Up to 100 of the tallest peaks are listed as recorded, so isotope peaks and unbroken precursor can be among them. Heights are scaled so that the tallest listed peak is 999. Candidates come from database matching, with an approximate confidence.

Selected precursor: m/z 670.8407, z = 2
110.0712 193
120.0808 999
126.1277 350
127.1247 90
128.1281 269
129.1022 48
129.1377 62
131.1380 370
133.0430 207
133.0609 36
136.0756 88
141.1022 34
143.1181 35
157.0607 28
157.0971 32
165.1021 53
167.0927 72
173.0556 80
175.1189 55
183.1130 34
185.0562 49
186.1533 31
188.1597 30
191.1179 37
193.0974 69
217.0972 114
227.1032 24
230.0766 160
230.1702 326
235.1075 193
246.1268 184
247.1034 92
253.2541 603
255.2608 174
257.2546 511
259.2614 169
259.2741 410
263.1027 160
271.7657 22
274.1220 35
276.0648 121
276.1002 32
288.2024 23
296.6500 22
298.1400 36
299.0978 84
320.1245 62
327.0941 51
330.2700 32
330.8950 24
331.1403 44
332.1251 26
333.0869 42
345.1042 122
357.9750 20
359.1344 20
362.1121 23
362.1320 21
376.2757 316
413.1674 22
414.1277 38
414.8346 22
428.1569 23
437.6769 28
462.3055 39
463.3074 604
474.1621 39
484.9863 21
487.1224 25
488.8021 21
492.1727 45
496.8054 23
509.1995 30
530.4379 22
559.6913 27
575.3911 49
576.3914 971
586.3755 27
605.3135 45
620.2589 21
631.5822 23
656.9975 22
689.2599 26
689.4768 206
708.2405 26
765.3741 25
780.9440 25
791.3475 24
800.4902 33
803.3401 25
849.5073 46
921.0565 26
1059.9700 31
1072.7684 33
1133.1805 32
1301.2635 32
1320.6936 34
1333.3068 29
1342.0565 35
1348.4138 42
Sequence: FDGGDC[+57.0215]ILSK[+229.1629]
Match confidence: secure, 99%
Share of listed intensity explained: 54%
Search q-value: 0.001
Measured neutral mass: 1339.667 Da
Order taken from the database: F1-D2, G4-D5
Peak assignments: imm(F) (120.0808), tag reporter (126.1277), tag reporter (127.1247), tag reporter (128.1281), tag reporter (129.1377), tag reporter (131.1380), imm(C(cam)) (133.0430), int DGG (230.0766), whole tag (230.1702), a2+ (235.1075), b2+ (263.1027), b3+ (320.1245), int GDC[+57.0215] (333.0869), int DGGD (345.1042), b4-H2O+ (359.1344), y1+ (376.2757), y2+ (463.3074), b5-H2O+ (474.1621), b5+ (492.1727), y3+ (576.3914), y4+ (689.4768), y5+ (849.5073)

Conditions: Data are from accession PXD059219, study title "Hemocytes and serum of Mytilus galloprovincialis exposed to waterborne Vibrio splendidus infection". Organism: Mytilus galloprovincialis. Experimental condition: run type: fraction series; material: hemocytes; tmt mix: 5 control and 5 Vibrio splendidus infected pools; fraction: high pH fraction 3. Proteins were proteolysed with trypsin. These spectra were measured on LTQ Orbitrap Elite.